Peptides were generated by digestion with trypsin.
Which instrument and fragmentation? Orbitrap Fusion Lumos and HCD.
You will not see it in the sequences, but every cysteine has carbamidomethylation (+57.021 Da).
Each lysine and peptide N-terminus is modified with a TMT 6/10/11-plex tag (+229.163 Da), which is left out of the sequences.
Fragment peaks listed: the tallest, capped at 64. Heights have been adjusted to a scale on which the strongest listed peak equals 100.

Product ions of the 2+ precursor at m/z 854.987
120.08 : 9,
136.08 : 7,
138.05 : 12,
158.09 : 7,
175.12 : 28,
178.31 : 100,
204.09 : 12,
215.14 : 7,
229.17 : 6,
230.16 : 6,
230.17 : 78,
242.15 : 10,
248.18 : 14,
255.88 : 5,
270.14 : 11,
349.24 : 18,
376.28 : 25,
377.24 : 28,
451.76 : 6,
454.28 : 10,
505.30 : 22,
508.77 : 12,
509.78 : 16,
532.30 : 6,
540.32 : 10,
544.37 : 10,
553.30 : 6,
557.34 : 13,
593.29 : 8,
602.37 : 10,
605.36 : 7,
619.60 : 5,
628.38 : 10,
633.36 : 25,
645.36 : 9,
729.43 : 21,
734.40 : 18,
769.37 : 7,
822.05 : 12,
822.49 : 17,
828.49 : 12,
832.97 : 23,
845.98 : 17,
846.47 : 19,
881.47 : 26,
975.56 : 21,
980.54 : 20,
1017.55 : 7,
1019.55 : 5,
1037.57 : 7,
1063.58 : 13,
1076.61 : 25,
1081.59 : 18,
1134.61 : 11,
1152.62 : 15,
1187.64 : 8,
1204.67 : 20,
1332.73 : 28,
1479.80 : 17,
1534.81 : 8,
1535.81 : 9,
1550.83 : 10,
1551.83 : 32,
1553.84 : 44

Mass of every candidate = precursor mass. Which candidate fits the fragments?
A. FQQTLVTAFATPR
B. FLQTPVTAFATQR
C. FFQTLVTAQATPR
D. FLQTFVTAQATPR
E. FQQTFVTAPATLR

E, i.e. FQQTFVTAPATLR. Tally of matched b and y ions: 9 for A, 3 for B, 3 for C, 3 for D and 17 for E.

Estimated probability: 99%
Ions assigned: 120.08 -> immonium F; 158.09 -> y1-17; 175.12 -> y1; 215.14 -> int TL; 230.17 -> cleaved tag; 270.14 -> int TAP; 349.24 -> a1; 377.24 -> b1; 505.30 -> b2; 540.32 -> y5-17; 557.34 -> y5; 605.36 -> a3; 628.38 -> y6; 633.36 -> b3; 729.43 -> y7; 734.40 -> b4; 828.49 -> y8; 845.98 -> p-18^2+; 846.47 -> p-17^2+; 881.47 -> b5; 975.56 -> y9; 980.54 -> b6; 1063.58 -> b7-18; 1076.61 -> y10; 1081.59 -> b7; 1134.61 -> b8-18; 1152.62 -> b8; 1187.64 -> y11-17; 1204.67 -> y11; 1332.73 -> y12